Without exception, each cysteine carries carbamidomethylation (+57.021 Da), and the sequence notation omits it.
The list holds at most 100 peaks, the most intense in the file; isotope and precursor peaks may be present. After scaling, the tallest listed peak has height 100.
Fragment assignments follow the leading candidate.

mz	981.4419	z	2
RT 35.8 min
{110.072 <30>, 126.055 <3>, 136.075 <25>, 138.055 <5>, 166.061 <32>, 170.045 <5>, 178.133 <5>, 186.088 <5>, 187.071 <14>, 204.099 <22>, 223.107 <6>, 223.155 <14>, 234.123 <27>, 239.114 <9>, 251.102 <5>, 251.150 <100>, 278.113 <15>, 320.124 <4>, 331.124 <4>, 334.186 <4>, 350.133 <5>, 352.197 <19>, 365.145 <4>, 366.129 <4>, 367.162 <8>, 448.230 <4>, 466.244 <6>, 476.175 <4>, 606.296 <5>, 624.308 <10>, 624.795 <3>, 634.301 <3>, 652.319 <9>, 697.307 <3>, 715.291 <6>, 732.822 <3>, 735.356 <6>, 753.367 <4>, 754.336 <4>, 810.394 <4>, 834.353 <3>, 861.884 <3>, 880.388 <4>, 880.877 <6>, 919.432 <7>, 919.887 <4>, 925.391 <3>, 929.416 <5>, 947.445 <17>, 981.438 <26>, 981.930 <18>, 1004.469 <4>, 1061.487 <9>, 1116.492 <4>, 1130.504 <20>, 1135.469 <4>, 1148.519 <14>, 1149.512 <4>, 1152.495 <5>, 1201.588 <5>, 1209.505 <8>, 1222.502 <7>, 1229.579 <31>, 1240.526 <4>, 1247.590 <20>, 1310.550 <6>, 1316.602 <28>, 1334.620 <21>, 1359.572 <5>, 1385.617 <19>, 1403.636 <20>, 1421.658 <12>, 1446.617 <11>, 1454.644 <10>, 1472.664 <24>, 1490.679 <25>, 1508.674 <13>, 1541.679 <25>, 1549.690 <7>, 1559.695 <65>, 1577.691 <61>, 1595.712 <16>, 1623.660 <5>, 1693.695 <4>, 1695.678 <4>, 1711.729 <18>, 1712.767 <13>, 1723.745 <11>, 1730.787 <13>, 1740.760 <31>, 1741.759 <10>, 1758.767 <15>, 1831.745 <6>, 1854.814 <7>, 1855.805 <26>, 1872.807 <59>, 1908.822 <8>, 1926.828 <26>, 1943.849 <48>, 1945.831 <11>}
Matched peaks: 110.072 = H immonium, 136.075 = Y immonium, 186.088 = y2-H2O, 187.071 = y2-NH3, 204.099 = y2, 223.107 = internal SY-CO, 223.155 = a2, 239.114 = internal HT, 251.102 = internal SY, 251.150 = b2, 278.113 = internal YN, 334.186 = b3-H2O, 350.133 = y3-NH3, 352.197 = b3, 365.145 = internal SYN, 367.162 = y3, 448.230 = b4-H2O, 466.244 = b4, 624.308 = b12++, 634.301 = b5-H2O, 652.319 = b5, 715.291 = y7, 735.356 = b6-H2O, 753.367 = b6, 810.394 = b7, 947.445 = b8, 981.438 = p++, 1004.469 = b9, 1061.487 = b10, 1130.504 = b11-H2O, 1135.469 = y12-NH3, 1148.519 = b11, 1152.495 = y12, 1209.505 = y13, 1229.579 = b12-H2O, 1247.590 = b12, 1310.550 = y14, 1316.602 = b13-H2O, 1334.620 = b13, 1403.636 = b14-H2O, 1421.658 = b14, 1490.679 = b15-H2O, 1508.674 = b15, 1577.691 = b16-H2O, 1595.712 = b16, 1693.695 = y17-H2O, 1711.729 = y17, 1730.787 = a17, 1740.760 = b17-H2O, 1741.759 = b17-H2O 13C, 1758.767 = b17, 1831.745 = y18-NH3, 1854.814 = b18-H2O, 1855.805 = b18-NH3, 1872.807 = b18
Proposed sequence: IHTNWTGHGGSVSSSSYNA, 0.99
Formula: C83H120N26O30
Error: +1.5 ppm
Matched intensity: 65%
Cleavages seen: 17 of 18
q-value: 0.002
Protein match: 6-phosphogluconate dehydrogenase, decarboxylating (Pgd, Q9DCD0)
Species: Mus musculus
Precursor neutral mass: 1960.869 Da
Order not fixed by the main ion series: I1-H2

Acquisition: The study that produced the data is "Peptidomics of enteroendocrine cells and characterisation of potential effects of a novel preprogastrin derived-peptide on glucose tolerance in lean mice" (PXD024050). Organism of origin: Mus musculus. The spectra come from peptides that were not subjected to protease digestion. The instrument in this experiment was Q Exactive.